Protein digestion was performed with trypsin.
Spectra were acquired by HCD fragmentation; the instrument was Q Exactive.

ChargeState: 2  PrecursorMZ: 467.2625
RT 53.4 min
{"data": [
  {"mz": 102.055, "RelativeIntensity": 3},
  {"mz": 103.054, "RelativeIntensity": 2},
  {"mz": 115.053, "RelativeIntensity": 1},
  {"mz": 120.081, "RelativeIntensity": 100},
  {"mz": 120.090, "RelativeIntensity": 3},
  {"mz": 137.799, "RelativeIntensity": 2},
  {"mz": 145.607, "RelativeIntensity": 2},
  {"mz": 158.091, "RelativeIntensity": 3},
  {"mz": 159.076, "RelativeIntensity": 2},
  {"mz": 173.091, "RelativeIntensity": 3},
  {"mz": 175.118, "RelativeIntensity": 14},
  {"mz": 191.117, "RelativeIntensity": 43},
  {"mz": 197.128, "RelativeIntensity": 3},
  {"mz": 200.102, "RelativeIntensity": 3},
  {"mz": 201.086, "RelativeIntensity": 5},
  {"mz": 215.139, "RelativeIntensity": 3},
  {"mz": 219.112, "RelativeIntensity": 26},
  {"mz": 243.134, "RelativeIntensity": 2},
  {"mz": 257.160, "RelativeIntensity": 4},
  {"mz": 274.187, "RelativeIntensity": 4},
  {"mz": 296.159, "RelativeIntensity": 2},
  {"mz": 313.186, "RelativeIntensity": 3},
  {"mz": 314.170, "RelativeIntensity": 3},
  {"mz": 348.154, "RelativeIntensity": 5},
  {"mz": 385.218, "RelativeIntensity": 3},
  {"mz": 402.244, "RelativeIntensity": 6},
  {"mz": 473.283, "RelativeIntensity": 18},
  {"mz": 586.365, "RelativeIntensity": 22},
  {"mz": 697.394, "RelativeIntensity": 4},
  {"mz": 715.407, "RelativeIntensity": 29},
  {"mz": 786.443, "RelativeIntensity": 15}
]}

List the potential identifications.
FAELAQVR (confidence 99%)

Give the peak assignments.
102.06: immonium E
120.08: immonium F
158.09: y1-NH3
173.09: internal AE-CO
175.12: y1
191.12: a2
200.10: internal AQ
201.09: internal AE
215.14: internal EL-CO
219.11: b2
243.13: internal EL
257.16: y2-NH3
274.19: y2
296.16: internal AEL-H2O
313.19: internal LAQ
314.17: internal AEL
348.15: b3
385.22: y3-NH3
402.24: y3
473.28: y4
586.37: y5
697.39: y6-H2O
715.41: y6
786.44: y7